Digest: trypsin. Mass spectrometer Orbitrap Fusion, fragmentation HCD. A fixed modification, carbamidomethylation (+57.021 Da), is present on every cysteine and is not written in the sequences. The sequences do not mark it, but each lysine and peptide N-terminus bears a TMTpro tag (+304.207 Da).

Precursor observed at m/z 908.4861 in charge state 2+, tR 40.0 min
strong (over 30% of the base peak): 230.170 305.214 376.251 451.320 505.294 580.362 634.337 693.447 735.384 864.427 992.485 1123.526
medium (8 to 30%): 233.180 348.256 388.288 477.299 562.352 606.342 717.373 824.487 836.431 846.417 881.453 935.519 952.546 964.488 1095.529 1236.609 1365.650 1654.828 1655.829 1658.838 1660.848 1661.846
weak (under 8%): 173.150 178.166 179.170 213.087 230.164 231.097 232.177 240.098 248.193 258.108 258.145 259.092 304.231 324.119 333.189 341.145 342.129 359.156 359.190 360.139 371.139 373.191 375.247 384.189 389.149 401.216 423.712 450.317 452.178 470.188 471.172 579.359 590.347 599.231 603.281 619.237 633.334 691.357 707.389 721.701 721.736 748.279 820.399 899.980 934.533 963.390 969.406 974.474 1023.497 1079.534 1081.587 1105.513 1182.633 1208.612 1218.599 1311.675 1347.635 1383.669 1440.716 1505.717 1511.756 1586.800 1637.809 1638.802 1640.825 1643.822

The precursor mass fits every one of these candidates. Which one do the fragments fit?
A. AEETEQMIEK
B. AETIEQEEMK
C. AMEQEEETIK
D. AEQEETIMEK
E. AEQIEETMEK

A - AEETEQMIEK.

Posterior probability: 0.99
Peak identities: internal-ET-H2O 213.09, internal-ET 231.10, internal-EQ-H2O 240.10, internal-EQ 258.11, internal-EE 259.09, intact tag 305.21, internal-TEQ-H2O 341.15, internal-EET-H2O 342.13, a1 348.26, internal-TEQ 359.16, internal-EET 360.14, internal-EQM-H2O 371.14, internal-QMI 373.19, b1 376.25, internal-EQM 389.15, y1 451.32, a2 477.30, b2 505.29, y2-H2O 562.35, y2 580.36, a3 606.34, b3 634.34, y3 693.45, a4 707.39, b4-H2O 717.37, b4 735.38, y4 824.49, a5 836.43, b5-H2O 846.42, b5 864.43, prec-NH3^2 899.98, y5-H2O 934.53, y5-NH3 935.52, y5 952.55, a6 964.49, b6-H2O 974.47, b6 992.49, y6 1081.59, a7 1095.53, b7-H2O 1105.51, b7 1123.53, y7 1182.63, a8 1208.61, b8-H2O 1218.60, b8 1236.61, y8 1311.68, b9-H2O 1347.64, b9 1365.65, y9 1440.72